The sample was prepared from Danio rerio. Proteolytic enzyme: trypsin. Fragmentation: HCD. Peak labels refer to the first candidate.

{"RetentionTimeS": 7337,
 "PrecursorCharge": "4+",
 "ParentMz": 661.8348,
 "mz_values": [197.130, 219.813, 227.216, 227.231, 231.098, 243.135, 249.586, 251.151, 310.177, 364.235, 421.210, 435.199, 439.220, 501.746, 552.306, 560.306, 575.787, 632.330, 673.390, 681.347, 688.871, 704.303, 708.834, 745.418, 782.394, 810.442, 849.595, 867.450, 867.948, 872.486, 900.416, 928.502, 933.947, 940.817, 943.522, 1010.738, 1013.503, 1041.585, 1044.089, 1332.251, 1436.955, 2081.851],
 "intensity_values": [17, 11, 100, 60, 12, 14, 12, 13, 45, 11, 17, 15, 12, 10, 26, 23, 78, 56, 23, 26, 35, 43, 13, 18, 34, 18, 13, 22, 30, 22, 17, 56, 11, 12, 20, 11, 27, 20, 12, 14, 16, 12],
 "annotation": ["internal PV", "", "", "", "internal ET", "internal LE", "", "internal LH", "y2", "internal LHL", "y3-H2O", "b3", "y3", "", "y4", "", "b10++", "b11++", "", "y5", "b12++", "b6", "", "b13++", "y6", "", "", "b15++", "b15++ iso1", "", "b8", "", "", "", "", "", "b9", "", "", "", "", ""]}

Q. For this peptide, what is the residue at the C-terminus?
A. K, that is, lysine.

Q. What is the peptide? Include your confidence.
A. DYRPGDPVLHLLLEDETELEYK (prob. 99%)

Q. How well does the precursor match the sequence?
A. Theoretical m/z = 661.8340, thus error = +1.2 ppm.

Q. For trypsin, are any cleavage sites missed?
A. Zero.

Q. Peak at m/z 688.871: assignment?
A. Peak m/z 688.871 -> b12++: the first 12 residues (DYRPGDPVLHLL), charge 2+.

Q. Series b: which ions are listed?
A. b3, b6, b8, b9, b10, b11, b12, b13 and b15.